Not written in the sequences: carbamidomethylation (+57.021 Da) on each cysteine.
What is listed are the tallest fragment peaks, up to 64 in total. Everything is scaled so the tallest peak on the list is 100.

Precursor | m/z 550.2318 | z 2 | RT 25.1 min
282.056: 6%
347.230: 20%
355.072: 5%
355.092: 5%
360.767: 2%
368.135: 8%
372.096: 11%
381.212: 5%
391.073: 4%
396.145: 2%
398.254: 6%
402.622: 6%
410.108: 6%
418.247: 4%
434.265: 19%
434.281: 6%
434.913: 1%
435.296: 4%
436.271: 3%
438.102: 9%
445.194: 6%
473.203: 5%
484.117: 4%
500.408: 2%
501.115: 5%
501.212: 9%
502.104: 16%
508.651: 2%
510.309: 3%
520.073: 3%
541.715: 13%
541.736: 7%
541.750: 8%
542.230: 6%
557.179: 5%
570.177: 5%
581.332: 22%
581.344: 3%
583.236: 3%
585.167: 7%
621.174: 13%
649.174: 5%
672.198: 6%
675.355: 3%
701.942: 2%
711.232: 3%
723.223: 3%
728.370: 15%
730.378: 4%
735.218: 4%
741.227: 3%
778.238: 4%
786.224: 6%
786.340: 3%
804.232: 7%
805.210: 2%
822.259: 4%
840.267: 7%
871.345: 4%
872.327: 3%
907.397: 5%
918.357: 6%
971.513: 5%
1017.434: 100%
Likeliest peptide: QY[Phospho]M[Oxidation]FSSLK
Confidence: high
Modified residues: phosphorylation on Y2 and oxidation on M3; Elemental formula: C46H71N10O17PS; Theoretical neutral mass: 1098.4457 Da; Mass error: +3.0 ppm; Backbone bonds with an ion: 5 of 7; Protein's organism: Homo sapiens; Stretches of unproven order: Q1-Y2, L7-K8
Peaks accounted for:
347.230	y3
355.072	b2-NH3
372.096	b2
434.265	y4
502.104	b3-NH3
541.715	p-NH3++
581.332	y5
649.174	b4-NH3
728.370	y6
735.218	b5-H2O
822.259	b6-H2O
840.267	b6
907.397	y7-CH4SO

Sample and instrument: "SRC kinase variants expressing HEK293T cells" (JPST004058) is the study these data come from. organism=Homo sapiens. Sample conditions: strain: HEK293T; material: cell lysate; extract: TiO2 phosphopeptide enrichment. enzyme=trypsin.